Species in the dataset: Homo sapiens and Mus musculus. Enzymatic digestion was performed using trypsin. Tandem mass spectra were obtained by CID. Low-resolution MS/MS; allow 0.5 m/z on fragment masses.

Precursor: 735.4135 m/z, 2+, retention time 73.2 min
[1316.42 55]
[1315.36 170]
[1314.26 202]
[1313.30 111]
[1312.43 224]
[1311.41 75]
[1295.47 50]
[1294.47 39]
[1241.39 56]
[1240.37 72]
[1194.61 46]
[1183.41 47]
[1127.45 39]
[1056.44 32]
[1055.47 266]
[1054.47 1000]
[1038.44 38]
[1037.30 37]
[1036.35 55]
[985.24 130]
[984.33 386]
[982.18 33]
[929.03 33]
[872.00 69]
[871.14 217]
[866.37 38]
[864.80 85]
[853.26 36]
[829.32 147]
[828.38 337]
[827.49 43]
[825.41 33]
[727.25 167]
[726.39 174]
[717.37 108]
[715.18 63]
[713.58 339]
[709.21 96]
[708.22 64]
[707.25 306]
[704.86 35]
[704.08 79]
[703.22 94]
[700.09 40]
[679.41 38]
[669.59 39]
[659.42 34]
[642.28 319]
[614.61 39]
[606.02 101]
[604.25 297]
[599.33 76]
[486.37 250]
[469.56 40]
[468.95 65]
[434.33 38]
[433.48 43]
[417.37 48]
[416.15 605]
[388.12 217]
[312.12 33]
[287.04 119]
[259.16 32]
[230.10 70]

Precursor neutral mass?
Applying (m/z − 1.00728) × 2 yields 1468.812 Da.

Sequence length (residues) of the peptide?
Length: 11 residues.

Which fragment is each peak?
486.37 is y4+, 599.33 is y5+ +L, 828.38 is y7+ +TQ, 1054.47 is y9+ +PE, 1183.41 is y10+ +E, 287.04 is b1+ +[TMT6plex]-G, 416.15 is b2+ +E, 642.28 is b4+ +PE, 871.14 is b6+ +TQ, 984.33 is b7+ +L, 1194.61 is b9+ +PL, 1295.47 is b10+ +T, 709.21 is y6-H2O+, 1036.35 is y9-H2O+, 853.26 is b6-H2O+, 388.12 is a2+, 726.39 is prec-H2O++, 829.32 is y7+ iso1, 872.00 is b6+ iso1, 985.24 is b7+ iso1, 1037.30 is y9-H2O+ iso1, 1055.47 is y9+ iso1

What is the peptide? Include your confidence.
* [TMT6plex]-GEPETQLPLTR - 99%

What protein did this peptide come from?
Protein CLEC16A (CLEC16A, Q2KHT3, Homo sapiens), residues 682 to 692 (shared; other genes: 1).